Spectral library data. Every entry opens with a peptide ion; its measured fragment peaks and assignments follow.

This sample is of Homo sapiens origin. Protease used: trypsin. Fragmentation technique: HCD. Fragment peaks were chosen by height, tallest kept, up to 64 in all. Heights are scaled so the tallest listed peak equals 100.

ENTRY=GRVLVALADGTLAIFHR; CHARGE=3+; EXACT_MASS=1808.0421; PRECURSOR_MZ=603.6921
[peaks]
110.072, 6 [immonium H]
157.134, 10 [AL-CO internal]
158.093, 3 [y1-NH3]
175.120, 25 [y1]
185.130, 9 [AL internal]
187.072, 4 [AD internal]
187.145, 4
197.104, 3 [b2-NH3]
228.099, 4
244.094, 3 [ADG internal]
252.146, 4
254.151, 3
256.094, 6 [DGT-H2O internal]
274.104, 4 [DGT internal]
284.702, 5
285.136, 5 [FH internal]
286.670, 4 [y4(2+)]
295.152, 6 [y2-NH3]
298.699, 5 [b6(2+)]
300.157, 5 [LAD internal]
312.179, 14 [y2]
322.189, 6 [y5(2+)]
327.132, 5
341.246, 5
355.241, 8 [b7(2+)]
371.195, 3 [ALAD internal]
378.731, 6 [y6(2+)]
390.760, 5 [b8(2+)]
426.284, 7 [b4]
442.221, 5 [y3-NH3]
448.764, 3 [y8-H2O(2+)]
459.248, 48 [y3]
497.356, 5 [a5]
504.306, 4
518.304, 5 [b11-H2O(2+)]
525.354, 21 [b5]
527.305, 4 [b11(2+)]
560.848, 5
568.397, 11 [a6]
572.333, 53 [y4]
596.391, 80 [b6]
610.411, 4
626.344, 5 [y5-NH3]
643.370, 100 [y5]
667.427, 4
681.480, 14 [a7]
709.475, 53 [b7]
752.518, 7 [a8]
756.454, 42 [y6]
780.513, 22 [b8]
857.504, 11 [y7]
895.540, 26 [b9]
897.526, 4
914.525, 23 [y8]
952.562, 17 [b10]
1009.586, 7
1011.542, 7 [y9-H2O]
1025.614, 7 [a11]
1029.553, 23 [y9]
1035.600, 22 [b11-H2O]
1053.610, 21 [b11]
1082.582, 4 [y10-H2O]
1100.593, 11 [y10]
1237.736, 5 [b13]
Posterior probability: 0.99